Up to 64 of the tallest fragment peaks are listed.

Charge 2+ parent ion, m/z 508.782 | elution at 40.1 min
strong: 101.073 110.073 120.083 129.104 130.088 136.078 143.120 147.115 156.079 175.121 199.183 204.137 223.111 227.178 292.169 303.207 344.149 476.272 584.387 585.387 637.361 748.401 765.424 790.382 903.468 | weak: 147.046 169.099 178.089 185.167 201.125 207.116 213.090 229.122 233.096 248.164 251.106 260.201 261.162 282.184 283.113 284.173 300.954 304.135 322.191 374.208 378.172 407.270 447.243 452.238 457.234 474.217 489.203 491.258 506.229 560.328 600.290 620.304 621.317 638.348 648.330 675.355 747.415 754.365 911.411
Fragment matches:
110.073  H immonium
136.078  Y immonium
156.079  y1
199.183  a2
227.178  b2
284.173  y2
344.149  int LDD
447.243  y3
452.238  y7²⁺
457.234  b4
560.328  y4
675.355  y5
790.382  y6
903.468  y7
Candidate peptides:
- LLDDIYKH - 99%
Modifications: none; Calculated mass: 1015.5338 Da; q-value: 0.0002; Source protein: Helix-turn-helix domain-containing protein (RAK27_09235, A0AAW9JYX8); Species: Carnobacterium maltaromaticum; Measured neutral mass: 1015.549 Da; Stretches of unproven order: none

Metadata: Recorded for this sample: material: bacterial cells; medium: meat simulation medium; time: exponential growth phase. Protease for the digest: trypsin. Acquisition: HCD on Q Exactive HF-X.